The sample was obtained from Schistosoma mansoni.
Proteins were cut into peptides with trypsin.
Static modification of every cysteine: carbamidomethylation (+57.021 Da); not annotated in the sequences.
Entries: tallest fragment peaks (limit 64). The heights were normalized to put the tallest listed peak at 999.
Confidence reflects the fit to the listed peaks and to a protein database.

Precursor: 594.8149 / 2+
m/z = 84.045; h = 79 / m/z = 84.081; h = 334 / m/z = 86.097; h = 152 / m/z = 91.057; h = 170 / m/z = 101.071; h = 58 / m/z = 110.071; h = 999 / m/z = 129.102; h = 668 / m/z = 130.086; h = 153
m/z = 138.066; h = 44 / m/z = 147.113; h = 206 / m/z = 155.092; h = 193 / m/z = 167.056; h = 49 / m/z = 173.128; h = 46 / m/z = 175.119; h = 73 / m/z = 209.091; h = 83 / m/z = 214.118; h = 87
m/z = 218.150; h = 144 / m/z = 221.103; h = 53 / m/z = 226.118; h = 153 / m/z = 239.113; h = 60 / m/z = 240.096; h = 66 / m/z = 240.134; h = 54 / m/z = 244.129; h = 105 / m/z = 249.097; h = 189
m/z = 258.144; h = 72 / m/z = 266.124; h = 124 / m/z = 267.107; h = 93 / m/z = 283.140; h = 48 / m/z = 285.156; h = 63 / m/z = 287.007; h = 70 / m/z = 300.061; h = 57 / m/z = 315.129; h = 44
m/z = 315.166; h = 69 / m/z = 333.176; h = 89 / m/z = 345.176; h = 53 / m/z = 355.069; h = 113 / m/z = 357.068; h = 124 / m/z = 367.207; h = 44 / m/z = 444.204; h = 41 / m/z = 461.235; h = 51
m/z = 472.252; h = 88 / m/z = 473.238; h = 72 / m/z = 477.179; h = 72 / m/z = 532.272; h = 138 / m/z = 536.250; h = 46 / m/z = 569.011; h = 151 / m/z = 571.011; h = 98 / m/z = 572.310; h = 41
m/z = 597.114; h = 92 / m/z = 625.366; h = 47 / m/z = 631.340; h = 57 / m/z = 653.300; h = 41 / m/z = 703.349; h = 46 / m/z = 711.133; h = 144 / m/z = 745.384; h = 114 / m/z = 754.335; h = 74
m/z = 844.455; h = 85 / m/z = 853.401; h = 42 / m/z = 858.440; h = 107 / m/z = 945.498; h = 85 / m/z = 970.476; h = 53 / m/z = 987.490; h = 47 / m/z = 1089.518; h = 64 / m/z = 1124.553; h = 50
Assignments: y1 +K 147.113, y2 +A 218.150, y3 +D 333.176, y4 +Q 461.235, y5 +A 532.272, y6 +V 631.340, y7 +N 745.384, y8 +V 844.455, y9 +T 945.498, b2 +DK 244.129, b3 +T 345.176, y1-H2O 129.102, y1-NH3 130.086, y3-H2O 315.166, y4-NH3 444.204, b2-H2O 226.118, internal NVA 285.156, internal AQD 315.129, Imm-Q-NH3 84.045, Imm-K-NH3 84.081, Imm-Q 101.071
Call: DKTVNVAQDAK (firm, 99%)
Elemental formula: C49H85N15O19; Monoisotopic mass: 1187.6146 Da; Explained intensity: 39%; Bond coverage: 9 of 10; Neutral mass: 1187.615 Da; Residues the ladder does not order: D1-K2